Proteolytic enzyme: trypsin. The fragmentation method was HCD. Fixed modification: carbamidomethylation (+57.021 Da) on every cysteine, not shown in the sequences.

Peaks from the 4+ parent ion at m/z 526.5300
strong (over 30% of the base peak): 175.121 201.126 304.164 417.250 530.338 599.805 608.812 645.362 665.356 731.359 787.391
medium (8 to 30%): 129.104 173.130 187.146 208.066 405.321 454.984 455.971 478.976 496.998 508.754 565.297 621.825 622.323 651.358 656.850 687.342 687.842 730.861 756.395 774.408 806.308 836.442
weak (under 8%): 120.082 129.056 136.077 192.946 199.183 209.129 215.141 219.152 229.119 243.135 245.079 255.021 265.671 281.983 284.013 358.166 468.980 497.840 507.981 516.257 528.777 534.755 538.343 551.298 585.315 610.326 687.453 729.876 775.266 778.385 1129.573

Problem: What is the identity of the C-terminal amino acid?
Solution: Arginine, symbol R.

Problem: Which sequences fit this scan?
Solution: KKEEKEDEISLEDLIER
Probability correct: 99%

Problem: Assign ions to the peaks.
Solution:
mz,ion
129.104,b2²⁺
173.130,int. IS-CO
175.121,y1
201.126,int. IS
209.129,y3²⁺
215.141,int. EI-CO
229.119,int. DL
243.135,int. EI
245.079,int. ED
265.671,y4²⁺
304.164,y2
358.166,int. DEI
417.250,y3
508.754,b8²⁺
530.338,y4
565.297,b9²⁺
599.805,b10-H2O²⁺
608.812,b10²⁺
645.362,y5
665.356,b11²⁺
729.876,b12²⁺
730.861,y12²⁺
756.395,y6-H2O
774.408,y6
778.385,b13-H2O²⁺
787.391,b13²⁺

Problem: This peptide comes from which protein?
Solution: Zinc finger CCCH domain-containing protein 15 (ZC3H15, Q8WU90), residues 222 to 238.